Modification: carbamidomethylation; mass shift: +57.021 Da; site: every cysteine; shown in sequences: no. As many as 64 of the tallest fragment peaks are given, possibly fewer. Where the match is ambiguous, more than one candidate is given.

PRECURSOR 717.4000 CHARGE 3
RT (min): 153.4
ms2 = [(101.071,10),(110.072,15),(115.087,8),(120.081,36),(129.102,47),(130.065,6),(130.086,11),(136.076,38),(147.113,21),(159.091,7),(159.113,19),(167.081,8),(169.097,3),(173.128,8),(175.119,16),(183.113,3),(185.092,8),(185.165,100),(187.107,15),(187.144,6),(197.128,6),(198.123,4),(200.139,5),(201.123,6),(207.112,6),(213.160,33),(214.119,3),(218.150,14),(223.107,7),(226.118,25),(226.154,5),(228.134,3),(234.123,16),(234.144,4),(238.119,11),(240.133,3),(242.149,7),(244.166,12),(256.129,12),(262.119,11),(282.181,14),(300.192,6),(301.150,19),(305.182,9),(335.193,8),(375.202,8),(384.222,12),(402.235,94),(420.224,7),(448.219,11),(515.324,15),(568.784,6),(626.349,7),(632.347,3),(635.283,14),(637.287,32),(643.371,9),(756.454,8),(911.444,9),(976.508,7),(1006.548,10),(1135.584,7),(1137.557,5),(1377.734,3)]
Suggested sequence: LVSVNFINKESYLQIPSAK (high, 99%)
Mods: none
Formula: C99H160N24O29
Monoisotopic mass: 2149.1783 Da
Mass error: -0.1 ppm
Explained intensity: 75%
Organism: Homo sapiens
Observed mass: 2149.178 Da
Assigned peaks:
- y1 +K, 147.113
- y2 +A, 218.150
- y3 +S, 305.182
- y4 +P, 402.235
- y5 +I, 515.324
- y6 +Q, 643.371
- y7 +L, 756.454
- y9 +SY, 1006.548
- y10 +E, 1135.584
- y11^2 +K, 632.347
- y12 +N, 1377.734
- b2 +LV, 213.160
- b3 +S, 300.192
- y1-H2O, 129.102
- y1-NH3, 130.086
- y2-H2O, 200.139
- y2-NH3, 201.123
- y4-H2O, 384.222
- y6-NH3, 626.349
- b3-H2O, 282.181
- a2, 185.165
- int VS-CO, 159.113
- int PS-H2O, 167.081
- int VS-H2O, 169.097
- int PS, 185.092
- int VS, 187.107
- int VN, 214.119
- int IN, 228.134
- int NF-CO, 234.123
- int PSA-H2O, 238.119
- int LQ, 242.149
- int PSA, 256.129
- int NF, 262.119
- int SVN, 301.150
- int NFI, 375.202
- int SVNF, 448.219
- immonium Q, 101.071
- immonium F, 120.081
- immonium Y, 136.076

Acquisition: Sample species: Homo sapiens. The sample: material: primary fibroblasts; treatment: untreated control; extract: nuclear protein fraction; method: LC-MS/MS Q Exactive, data-dependent, label-free. Digestion: trypsin. Fragmentation was done with HCD.